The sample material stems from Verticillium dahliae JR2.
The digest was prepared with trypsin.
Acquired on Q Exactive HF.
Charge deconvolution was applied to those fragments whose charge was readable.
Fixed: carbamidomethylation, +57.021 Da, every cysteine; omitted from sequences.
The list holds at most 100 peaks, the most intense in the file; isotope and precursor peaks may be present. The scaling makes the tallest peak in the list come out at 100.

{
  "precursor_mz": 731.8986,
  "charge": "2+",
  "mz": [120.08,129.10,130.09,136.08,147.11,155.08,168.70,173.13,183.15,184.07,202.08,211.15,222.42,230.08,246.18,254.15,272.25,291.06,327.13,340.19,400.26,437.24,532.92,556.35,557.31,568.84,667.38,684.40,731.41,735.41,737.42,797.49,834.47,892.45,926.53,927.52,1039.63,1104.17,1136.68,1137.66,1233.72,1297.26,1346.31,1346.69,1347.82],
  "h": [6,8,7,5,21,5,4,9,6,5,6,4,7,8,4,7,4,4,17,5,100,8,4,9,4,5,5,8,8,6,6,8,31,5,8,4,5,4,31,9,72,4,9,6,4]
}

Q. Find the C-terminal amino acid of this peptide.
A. K, that is, lysine.

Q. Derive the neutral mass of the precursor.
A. 1461.783 Da, obtained as 2 × (m/z − 1.00728).

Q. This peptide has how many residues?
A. A total of 14 residues.

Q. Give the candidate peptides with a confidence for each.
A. NDPPLELQGVPGVK
Estimated confidence: firm

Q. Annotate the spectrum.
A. 129.10 y1-H2O+, 130.09 y1-NH3+, 147.11 y1+, 155.08 int PG, 183.15 int PL-CO, 202.08 a2+, 211.15 int PL, 230.08 b2+, 246.18 y2+, 254.15 int GVP, 327.13 b3+, 340.19 int PLE, 400.26 y4+, 437.24 int PPLE, 556.35 y6+, 568.84 y11++, 667.38 y7-NH3+, 684.40 y7+, 797.49 y8+, 926.53 y9+, 1039.63 y10+, 1136.68 y11+, 1233.72 y12+